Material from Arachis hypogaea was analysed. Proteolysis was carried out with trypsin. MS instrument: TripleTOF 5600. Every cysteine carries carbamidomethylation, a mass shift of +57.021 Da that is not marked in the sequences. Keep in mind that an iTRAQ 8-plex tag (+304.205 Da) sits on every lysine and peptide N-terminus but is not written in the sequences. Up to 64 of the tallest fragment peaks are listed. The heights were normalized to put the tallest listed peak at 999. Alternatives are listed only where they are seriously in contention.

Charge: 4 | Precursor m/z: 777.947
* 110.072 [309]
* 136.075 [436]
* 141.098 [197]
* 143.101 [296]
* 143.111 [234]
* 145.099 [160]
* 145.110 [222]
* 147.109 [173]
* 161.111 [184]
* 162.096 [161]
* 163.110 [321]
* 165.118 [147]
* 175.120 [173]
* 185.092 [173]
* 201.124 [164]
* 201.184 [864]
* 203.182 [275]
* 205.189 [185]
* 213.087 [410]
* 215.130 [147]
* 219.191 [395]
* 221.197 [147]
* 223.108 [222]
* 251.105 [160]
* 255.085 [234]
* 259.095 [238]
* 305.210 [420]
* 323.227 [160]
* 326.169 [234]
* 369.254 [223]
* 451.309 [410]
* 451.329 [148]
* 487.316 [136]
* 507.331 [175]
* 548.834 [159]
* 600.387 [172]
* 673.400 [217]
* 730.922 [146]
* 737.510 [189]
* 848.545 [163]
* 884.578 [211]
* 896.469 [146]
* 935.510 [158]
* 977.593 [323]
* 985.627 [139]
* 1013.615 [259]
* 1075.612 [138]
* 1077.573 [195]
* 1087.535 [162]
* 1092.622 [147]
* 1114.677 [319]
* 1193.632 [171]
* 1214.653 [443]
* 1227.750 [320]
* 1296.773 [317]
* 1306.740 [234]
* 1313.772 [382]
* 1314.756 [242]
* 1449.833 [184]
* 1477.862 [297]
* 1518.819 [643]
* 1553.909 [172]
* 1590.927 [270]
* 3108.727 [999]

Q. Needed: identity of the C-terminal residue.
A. Lysine, written K.

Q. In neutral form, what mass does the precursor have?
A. Applying (m/z − 1.00728) × 4 yields 3107.759 Da.

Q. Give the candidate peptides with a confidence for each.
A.
1. KFETLSYLPDLTDEQLRK	firm, 99%

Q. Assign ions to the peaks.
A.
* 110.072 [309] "?"
* 136.075 [436] "immonium Y"
* 141.098 [197] "?"
* 143.101 [296] "?"
* 143.111 [234] "?"
* 145.099 [160] "?"
* 145.110 [222] "?"
* 147.109 [173] "?"
* 161.111 [184] "?"
* 162.096 [161] "?"
* 163.110 [321] "?"
* 165.118 [147] "?"
* 175.120 [173] "?"
* 185.092 [173] "?"
* 201.124 [164] "?"
* 201.184 [864] "?"
* 203.182 [275] "?"
* 205.189 [185] "?"
* 213.087 [410] "?"
* 215.130 [147] "?"
* 219.191 [395] "?"
* 221.197 [147] "?"
* 223.108 [222] "?"
* 251.105 [160] "?"
* 255.085 [234] "?"
* 259.095 [238] "?"
* 305.210 [420] "intact tag"
* 323.227 [160] "?"
* 326.169 [234] "internal LPD"
* 369.254 [223] "b1^2"
* 451.309 [410] "y1"
* 451.329 [148] "?"
* 487.316 [136] "?"
* 507.331 [175] "?"
* 548.834 [159] "b4-H2O^2"
* 600.387 [172] "?"
* 673.400 [217] "?"
* 730.922 [146] "b7-NH3^2"
* 737.510 [189] "b1"
* 848.545 [163] "y4"
* 884.578 [211] "b2"
* 896.469 [146] "?"
* 935.510 [158] "?"
* 977.593 [323] "y5"
* 985.627 [139] "a3"
* 1013.615 [259] "b3"
* 1075.612 [138] "y6-NH3"
* 1077.573 [195] "?"
* 1087.535 [162] "?"
* 1092.622 [147] "y6"
* 1114.677 [319] "b4"
* 1193.632 [171] "?"
* 1214.653 [443] "?"
* 1227.750 [320] "b5"
* 1296.773 [317] "b6-H2O"
* 1306.740 [234] "y8"
* 1313.772 [382] "?"
* 1314.756 [242] "b6"
* 1449.833 [184] "?"
* 1477.862 [297] "b7"
* 1518.819 [643] "y10"
* 1553.909 [172] "?"
* 1590.927 [270] "b8"
* 3108.727 [999] "?"